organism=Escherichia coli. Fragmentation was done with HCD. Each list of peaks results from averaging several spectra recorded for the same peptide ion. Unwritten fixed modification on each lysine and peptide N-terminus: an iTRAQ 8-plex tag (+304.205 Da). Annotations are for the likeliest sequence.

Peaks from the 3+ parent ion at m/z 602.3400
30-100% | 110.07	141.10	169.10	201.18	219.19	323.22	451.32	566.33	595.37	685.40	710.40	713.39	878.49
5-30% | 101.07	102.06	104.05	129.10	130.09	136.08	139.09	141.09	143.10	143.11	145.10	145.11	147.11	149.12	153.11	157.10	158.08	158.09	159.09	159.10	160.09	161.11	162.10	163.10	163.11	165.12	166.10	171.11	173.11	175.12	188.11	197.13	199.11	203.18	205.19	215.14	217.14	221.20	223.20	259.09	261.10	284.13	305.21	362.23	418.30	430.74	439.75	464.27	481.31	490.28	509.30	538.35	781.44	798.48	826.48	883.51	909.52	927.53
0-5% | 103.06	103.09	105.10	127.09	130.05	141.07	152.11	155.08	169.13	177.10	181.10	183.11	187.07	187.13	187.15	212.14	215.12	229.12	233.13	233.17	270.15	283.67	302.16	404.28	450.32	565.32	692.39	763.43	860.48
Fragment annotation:
y1	451.32
y2	538.35
y3	595.37
y4	710.40
y5	781.44
y6	878.49
y6^2	439.75
y7^2	490.28
b1	362.23
b2	509.30
b3	566.33
b4	713.39
b5	826.48
b6	927.53
y4-H2O	692.39
y5-H2O	763.43
y6-H2O	860.48
y6-H2O^2	430.74
b6-H2O	909.52
a2	481.31
a4	685.40
a5	798.48
internal TPA	270.15
internal PAD	284.13
whole tag	305.21
Assignment: GFGFITPADGSK - 0.99
Elemental formula: C69[13C]14H129N19[15N]2O23
Protein match: Cold shock-like protein CspC (cspC, P0A9Y6)
Stretches of unproven order: none